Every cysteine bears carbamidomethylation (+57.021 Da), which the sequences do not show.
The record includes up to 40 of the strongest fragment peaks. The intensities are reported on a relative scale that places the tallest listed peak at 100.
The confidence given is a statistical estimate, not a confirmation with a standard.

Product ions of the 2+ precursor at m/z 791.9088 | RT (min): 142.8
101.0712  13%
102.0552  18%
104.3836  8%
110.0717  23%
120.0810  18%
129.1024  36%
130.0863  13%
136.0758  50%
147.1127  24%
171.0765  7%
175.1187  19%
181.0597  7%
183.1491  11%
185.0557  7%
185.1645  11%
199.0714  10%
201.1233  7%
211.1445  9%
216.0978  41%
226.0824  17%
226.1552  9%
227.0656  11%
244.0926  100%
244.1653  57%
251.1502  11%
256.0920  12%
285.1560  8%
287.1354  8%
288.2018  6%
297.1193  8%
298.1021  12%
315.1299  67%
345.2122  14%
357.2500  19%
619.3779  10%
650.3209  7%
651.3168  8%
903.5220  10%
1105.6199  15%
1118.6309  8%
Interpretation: NEAYTTGQVYVLPK - very high
PTMs: none
Chemical formula: C72H111N17O23
Mass error: -0.5 ppm
Share of listed intensity explained: 76%
Cleavages seen: 8 of 13
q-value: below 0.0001
From protein: Adenosylhomocysteinase (ahcY, Q7WQX5)
Location: 415-428
Species: Bordetella bronchiseptica
Residues whose order the peaks leave open: N1-E2, G7-V9, Y10-V11
Peaks accounted for:
101.0712	immonium Q
102.0552	immonium E
129.1024	y1-H2O
130.0863	y1-NH3
136.0758	immonium Y
147.1127	y1
183.1491	int. LP-CO
211.1445	int. LP
216.0978	a2
226.0824	b2-H2O
226.1552	y2-H2O
227.0656	b2-NH3
244.0926	b2
244.1653	y2
285.1560	int. GQV
287.1354	a3
297.1193	b3-H2O
298.1021	b3-NH3
315.1299	b3
357.2500	y3
619.3779	y5
903.5220	y8
1105.6199	y10

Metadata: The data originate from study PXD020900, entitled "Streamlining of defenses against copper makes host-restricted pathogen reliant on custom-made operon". The sample was prepared from Bordetella bronchiseptica. Experimental condition: material: cells; medium: Stainer-Scholte medium. The digestion used trypsin. Instrument: Q Exactive.